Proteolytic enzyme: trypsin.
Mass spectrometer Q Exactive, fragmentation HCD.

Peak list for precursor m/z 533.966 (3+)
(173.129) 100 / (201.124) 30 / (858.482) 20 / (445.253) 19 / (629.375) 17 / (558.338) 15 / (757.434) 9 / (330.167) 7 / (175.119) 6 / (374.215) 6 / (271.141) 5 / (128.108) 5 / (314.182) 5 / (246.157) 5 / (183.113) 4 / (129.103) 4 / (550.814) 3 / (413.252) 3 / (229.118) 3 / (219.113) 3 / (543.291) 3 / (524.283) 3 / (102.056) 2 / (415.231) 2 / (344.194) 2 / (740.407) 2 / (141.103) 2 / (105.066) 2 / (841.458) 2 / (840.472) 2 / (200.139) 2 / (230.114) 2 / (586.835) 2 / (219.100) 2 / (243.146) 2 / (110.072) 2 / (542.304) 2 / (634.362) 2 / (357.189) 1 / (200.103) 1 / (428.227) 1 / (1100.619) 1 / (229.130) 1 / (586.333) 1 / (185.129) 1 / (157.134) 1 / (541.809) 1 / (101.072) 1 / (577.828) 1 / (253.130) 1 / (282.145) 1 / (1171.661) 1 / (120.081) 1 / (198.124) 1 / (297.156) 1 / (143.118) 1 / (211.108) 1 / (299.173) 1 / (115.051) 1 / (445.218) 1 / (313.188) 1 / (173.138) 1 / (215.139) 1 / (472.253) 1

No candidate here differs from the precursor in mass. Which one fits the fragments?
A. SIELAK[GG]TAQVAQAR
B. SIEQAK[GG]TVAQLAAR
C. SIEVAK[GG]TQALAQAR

Choose C, SIEVAK[GG]TQALAQAR. Counting the matched b and y ions gives 6 for A, 6 for B and 14 for C.

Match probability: 0.99
Peak identities:
- 101.072: immonium Q
- 102.056: immonium E
- 157.134: AL-CO internal
- 173.129: a2
- 175.119: y1
- 183.113: b2-H2O
- 185.129: AL internal
- 200.103: QA internal
- 201.124: b2
- 211.108: EV-H2O internal
- 229.118: EV internal
- 229.130: y2-NH3
- 230.114: TQ internal
- 246.157: y2
- 271.141: AQA internal
- 313.188: QAL internal
- 314.182: AK[GG] internal
- 330.167: b3
- 344.194: K[GG]T internal
- 357.189: y3-NH3
- 374.215: y3
- 413.252: VAK[GG] internal
- 415.231: AK[GG]T internal
- 428.227: y4-NH3
- 445.253: y4
- 472.253: K[GG]TQ internal
- 541.809: y9-H2O++
- 542.304: y9-NH3++
- 543.291: AK[GG]TQ internal
- 550.814: y9++
- 558.338: y5
- 586.333: y10++
- 586.835: y10++ isotope
- 629.375: y6
- 740.407: y7-NH3
- 757.434: y7
- 840.472: y8-H2O
- 841.458: y8-NH3
- 858.482: y8
- 1100.619: y9
- 1171.661: y10